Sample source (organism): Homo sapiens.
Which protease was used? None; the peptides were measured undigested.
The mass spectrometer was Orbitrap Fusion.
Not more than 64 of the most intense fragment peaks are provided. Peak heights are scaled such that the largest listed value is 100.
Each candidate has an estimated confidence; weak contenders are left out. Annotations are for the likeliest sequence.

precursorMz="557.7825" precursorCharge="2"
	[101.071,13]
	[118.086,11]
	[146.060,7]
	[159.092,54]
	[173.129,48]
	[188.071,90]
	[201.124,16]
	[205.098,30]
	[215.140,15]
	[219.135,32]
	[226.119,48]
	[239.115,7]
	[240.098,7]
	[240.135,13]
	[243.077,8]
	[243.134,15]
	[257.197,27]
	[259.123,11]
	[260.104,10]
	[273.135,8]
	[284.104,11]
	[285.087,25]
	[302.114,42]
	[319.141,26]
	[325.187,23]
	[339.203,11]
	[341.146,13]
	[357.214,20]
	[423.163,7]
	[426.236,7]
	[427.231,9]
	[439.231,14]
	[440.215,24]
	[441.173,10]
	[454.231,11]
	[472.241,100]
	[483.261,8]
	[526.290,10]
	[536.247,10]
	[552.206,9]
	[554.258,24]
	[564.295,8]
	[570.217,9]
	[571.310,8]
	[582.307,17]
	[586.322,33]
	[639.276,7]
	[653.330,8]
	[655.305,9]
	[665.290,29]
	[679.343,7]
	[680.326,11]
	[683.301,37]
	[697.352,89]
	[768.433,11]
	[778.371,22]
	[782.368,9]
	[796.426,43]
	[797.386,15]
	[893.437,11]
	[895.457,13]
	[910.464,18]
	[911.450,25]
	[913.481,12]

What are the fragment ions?
205.098 [y1] | 319.141 [y2] | 357.214 [b3] | 472.241 [b4] | 697.352 [b6] | 796.426 [b7] | 910.464 [b8] | 302.114 [y2-NH3] | 240.135 [b2-H2O] | 339.203 [b3-H2O] | 454.231 [b4-H2O] | 679.343 [b6-H2O] | 680.326 [b6-NH3] | 893.437 [b8-NH3] | 325.187 [int. PQV] | 341.146 [int. DPQ] | 439.231 [int. PQVN] | 440.215 [int. VDPQ] | 101.071 [imm(Q)] | 159.092 [imm(W)]

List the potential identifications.
KEVDPQVNW [near certain]

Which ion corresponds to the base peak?
At m/z 472.241: b4, corresponding to the first 4 residues (KEVD), charge 1+.

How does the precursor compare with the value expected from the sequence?
The calculated m/z equals 557.7800; accordingly, the error equals +4.5 ppm.

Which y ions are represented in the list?
y1 and y2.

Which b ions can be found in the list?
b3, b4, b6, b7 and b8.